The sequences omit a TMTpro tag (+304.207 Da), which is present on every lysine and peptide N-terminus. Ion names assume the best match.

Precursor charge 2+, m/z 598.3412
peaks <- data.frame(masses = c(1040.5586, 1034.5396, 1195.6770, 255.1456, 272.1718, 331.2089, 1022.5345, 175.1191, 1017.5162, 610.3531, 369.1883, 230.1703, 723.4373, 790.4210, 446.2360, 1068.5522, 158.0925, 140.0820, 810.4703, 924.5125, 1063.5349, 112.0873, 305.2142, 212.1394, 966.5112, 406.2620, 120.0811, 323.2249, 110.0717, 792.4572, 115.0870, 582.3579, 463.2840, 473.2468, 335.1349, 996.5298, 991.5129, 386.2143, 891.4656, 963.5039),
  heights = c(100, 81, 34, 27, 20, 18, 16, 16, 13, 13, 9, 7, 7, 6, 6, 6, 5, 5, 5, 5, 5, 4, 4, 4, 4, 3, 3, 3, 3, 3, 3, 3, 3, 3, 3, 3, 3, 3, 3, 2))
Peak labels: 175.1191: y(1) | 272.1718: y(2) | 386.2143: y(3) | 473.2468: y(4) | 790.4210: y(7) | 406.2620: b(1) | 463.2840: b(2) | 610.3531: b(3) | 723.4373: b(4) | 810.4703: b(5) | 924.5125: b(6) | 158.0925: y(1)-NH3 | 255.1456: y(2)-NH3 | 369.1883: y(3)-NH3 | 792.4572: b(5)-H2O | 582.3579: a(3) | 1195.6770: precursor | 112.0873: imm. R-NH3 | 120.0811: imm. F | 305.2142: tag ion
What it could be:
  TGFLSNPR (99%)
Theoretical neutral mass: 1194.6682 Da
Precursor mass error: -0.3 ppm
Matched intensity: 38%
Cleavages seen: 7 of 7
Protein match: Cartilage intermediate layer protein 1 (CILP, O75339)
Residues: 784-791

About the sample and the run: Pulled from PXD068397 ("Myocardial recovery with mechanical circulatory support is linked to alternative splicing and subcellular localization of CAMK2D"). Material from Homo sapiens was analysed. Proteins were cut into peptides with trypsin. Data were collected on Q Exactive HF-X. Multiply charged fragments may be listed at their singly charged m/z, since the data were charge-deconvoluted.